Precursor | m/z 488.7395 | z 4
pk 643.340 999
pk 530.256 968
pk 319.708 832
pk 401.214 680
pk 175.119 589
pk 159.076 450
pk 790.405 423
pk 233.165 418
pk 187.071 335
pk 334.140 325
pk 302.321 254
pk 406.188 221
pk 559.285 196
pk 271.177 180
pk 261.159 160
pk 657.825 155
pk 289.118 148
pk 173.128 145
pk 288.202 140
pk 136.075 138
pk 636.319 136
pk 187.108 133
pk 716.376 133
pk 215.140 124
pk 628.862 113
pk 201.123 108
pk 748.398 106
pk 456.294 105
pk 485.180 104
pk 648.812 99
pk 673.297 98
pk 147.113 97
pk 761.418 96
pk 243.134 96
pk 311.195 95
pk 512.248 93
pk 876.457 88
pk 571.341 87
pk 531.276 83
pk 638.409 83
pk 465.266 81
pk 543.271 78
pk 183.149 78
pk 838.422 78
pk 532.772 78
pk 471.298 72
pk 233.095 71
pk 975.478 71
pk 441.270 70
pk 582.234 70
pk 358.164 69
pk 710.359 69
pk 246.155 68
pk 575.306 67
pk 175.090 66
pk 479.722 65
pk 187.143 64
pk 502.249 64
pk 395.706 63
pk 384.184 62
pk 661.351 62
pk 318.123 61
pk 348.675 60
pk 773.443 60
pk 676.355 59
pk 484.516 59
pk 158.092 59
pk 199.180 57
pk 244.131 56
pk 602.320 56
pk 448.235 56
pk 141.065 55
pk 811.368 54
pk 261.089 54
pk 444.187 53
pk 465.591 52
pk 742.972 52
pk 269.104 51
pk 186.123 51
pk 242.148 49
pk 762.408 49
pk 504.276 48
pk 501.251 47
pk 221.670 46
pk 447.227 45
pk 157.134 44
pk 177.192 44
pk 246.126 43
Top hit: MHESPVPAQHQYVLC[Carbamidomethyl]R
Conf.: 90%
Other contenders: none
Modifications: carbamidomethylation on C15
Elemental formula: C84H130N26O24S2
Intensity explained: 12%
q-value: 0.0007
Source protein: Protein Translation Initiation Factor 2 subunit alpha (IF-2a) (QR46_1184, A0A132NXP7)
Taxon: Giardia duodenalis
Neutral mass: 1950.929 Da
Order taken from the database: M1-H2, E3-S4, P7-Q9, Y12-V13, L14-C15
Annotation: imm Y 136.075; y1-NH3 158.092; y1 175.119; b2 269.104; y2-NH3 318.123; y3 448.235; b4 485.180; b5 582.234; y10++ 636.319; y5 710.359; y6 838.422; y7 975.478

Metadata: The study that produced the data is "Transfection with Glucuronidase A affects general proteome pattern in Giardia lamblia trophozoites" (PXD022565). Organism(s): Giardia duodenalis assemblage B. Recorded for this sample: strain: WBC6; material: trophozoites; genotype: wild type (untransfected); medium: modified TYI-S-33. enzyme=trypsin. The instrument was Q Exactive HF, and the fragmentation method was HCD.